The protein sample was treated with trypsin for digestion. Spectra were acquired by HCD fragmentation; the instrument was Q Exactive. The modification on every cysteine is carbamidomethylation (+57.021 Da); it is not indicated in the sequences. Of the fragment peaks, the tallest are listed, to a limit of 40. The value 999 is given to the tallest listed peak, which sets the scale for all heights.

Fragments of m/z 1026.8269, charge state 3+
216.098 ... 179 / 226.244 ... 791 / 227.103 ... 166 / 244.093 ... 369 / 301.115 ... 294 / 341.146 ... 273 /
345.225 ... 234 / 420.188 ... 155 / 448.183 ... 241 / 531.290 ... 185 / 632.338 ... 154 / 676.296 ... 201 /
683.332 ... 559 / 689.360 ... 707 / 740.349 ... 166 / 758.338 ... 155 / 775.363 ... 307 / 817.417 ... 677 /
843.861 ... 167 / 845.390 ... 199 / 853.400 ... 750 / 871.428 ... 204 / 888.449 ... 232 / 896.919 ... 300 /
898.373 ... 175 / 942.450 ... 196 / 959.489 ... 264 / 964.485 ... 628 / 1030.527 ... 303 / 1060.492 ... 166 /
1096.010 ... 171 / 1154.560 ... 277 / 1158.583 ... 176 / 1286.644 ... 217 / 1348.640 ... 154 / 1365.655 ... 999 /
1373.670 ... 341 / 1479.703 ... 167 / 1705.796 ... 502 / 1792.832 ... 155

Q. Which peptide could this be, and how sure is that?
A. NEGFVEVLAAQQSPENPNW[Trp->Kynurenin]FQGTADAVR - 90%

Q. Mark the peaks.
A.
1365.66  y12
853.40  y15^2
689.36  y7
817.42  y8
964.49  y9
683.33  y12^2
1705.80  y15
244.09  b2
1373.67  b13
775.36  b7
1030.53  b10
896.92  y16^2
301.12  b3
1154.56  y10
341.15  int(PEN)
959.49  b9
448.18  b4
345.23  y3
888.45  b8
1286.64  b12
871.43  b8-NH3
676.30  b6
531.29  y5
216.10  a2
1158.58  b11
1096.01  y20^2
1479.70  y13
227.10  int(PE)
740.35  y13^2
1060.49  y19^2
1792.83  y16
758.34  b7-NH3
420.19  a4
1348.64  y12-NH3
632.34  y6

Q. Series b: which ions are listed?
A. b2, b3, b4, b6, b7, b8, b9, b10, b11, b12 and b13.

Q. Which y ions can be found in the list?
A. y3, y5, y6, y7, y8, y9, y10, y12, y13, y15, y16, y19 and y20.

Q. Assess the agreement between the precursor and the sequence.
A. Using the theoretical m/z of 1026.8232, one obtains an error of +3.6 ppm.

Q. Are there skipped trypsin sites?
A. Zero.